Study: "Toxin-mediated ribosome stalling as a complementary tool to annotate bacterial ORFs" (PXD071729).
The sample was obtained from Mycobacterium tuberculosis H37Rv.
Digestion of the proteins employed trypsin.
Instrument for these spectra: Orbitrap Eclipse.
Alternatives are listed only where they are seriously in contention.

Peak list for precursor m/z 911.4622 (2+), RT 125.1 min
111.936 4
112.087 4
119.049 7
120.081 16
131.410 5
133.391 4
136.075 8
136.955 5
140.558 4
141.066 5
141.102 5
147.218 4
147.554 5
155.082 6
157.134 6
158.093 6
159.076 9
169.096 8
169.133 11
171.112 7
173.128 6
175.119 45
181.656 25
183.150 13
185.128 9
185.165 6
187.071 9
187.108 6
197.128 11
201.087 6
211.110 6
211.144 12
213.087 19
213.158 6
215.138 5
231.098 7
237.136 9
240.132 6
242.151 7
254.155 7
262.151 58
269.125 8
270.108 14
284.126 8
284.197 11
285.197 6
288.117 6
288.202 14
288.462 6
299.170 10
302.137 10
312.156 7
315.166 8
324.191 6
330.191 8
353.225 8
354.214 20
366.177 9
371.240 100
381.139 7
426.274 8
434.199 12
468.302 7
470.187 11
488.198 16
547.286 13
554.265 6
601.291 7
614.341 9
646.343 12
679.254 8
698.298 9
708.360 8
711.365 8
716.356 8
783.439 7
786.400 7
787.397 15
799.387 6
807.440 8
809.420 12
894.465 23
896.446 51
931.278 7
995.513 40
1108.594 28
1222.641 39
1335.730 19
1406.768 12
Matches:
1. NATEALNLVSYVLGDSR, probability 90%
Formula: C78H128N22O28 | Bond coverage: 12 of 16 | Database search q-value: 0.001 | From protein: Probable cysteine desulfurase (csd, P9WQ69) | Protein positions: 98-114 | Protein's organism: Mycobacterium tuberculosis
Ion assignments:
175.119 y1+
262.151 y2+
434.199 y4+
547.286 y5+
646.343 y6+
809.420 y7+
896.446 y8+
995.513 y9+
1108.594 y10+
1222.641 y11+
1335.730 y12+
1406.768 y13+
269.125 b3-H2O+
270.108 b3-NH3+
470.187 b5-NH3+
158.093 a2+
299.170 int ALN
112.087 imm(R-NH3)
136.075 imm(Y)